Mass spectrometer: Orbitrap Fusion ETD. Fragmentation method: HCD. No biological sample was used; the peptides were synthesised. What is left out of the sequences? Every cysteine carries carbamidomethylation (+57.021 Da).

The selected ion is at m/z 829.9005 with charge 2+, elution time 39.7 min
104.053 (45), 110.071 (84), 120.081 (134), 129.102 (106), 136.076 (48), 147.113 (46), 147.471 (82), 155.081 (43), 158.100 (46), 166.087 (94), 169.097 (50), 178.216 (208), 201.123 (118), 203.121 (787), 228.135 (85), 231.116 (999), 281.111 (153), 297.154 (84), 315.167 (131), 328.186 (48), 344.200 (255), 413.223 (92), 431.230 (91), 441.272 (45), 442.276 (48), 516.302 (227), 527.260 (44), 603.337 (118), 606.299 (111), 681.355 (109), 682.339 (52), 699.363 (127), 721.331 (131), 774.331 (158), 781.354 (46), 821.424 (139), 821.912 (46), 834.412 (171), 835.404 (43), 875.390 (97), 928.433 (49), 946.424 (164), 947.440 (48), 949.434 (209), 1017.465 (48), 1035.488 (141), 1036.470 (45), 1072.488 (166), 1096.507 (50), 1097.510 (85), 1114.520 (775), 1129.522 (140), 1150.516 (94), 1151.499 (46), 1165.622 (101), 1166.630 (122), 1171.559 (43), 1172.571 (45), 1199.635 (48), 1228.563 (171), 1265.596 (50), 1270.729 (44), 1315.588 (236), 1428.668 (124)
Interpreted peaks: 104.053 imm(M), 110.071 imm(H), 120.081 imm(F), 166.087 y1, 169.097 internal-PA, 201.123 internal-IS, 203.121 a2, 231.116 b2, 281.111 y2, 297.154 internal-ISN-H2O, 315.167 internal-ISN, 344.200 b3, 413.223 b4-H2O, 431.230 b4, 527.260 b5-H2O, 606.299 internal-PAATHQ, 774.331 y6, 875.390 y7, 946.424 y8, 947.440 y8+i, 1017.465 y9, 1096.507 y10-H2O, 1114.520 y10, 1228.563 y11, 1265.596 b12, 1315.588 y12, 1428.668 y13
Peptide: MVISNPAATHQDIDF
ID confidence: firm
Other contenders: none close
PTMs: none
Molecular formula: C72H111N19O24S
Matched intensity: 60%
Bond coverage: 11 of 14
Measured neutral mass: 1657.786 Da